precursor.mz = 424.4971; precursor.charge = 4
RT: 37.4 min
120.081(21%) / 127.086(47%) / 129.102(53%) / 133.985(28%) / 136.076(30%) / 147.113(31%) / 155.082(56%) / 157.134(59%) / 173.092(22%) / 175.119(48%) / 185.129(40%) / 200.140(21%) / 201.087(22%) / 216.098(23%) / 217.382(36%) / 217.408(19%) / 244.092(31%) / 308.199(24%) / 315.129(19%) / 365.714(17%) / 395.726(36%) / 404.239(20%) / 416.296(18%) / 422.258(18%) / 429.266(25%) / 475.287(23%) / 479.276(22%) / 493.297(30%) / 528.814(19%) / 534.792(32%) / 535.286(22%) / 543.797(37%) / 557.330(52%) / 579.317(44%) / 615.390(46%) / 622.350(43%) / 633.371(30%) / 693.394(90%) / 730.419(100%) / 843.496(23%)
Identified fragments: y1 at 175.12, y12^3+ at 404.24, y8^2+ at 429.27, y9^2+ at 493.30, y10^2+ at 528.81, y11^2+ at 557.33
Candidate peptides:
1. TKTPGPGAQSALRALAR	highly likely, 90%
Modifications: none | Chemical formula: C72H127N25O22 | Precursor error: +0.3 ppm | Share of listed intensity explained: 14% | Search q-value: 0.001 | Protein: Small ribosomal subunit protein uS11 (Rps14, P62264) | Residues: 105-121 | Observed mass: 1693.959 Da | Residues whose order the peaks leave open: T1-G5, S10-A16

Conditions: The sample material stems from Mus musculus. Recorded for this sample: strain: NRAS-mutated mouse melanoma cells; material: cultured melanoma cells; medium: HAM F-12 with 10% fetal bovine serum; extract: anti-ARAF immunoprecipitation, on-bead tryptic digest. Protein cleavage by trypsin. MS instrument: Q Exactive HF-X | fragmentation: HCD.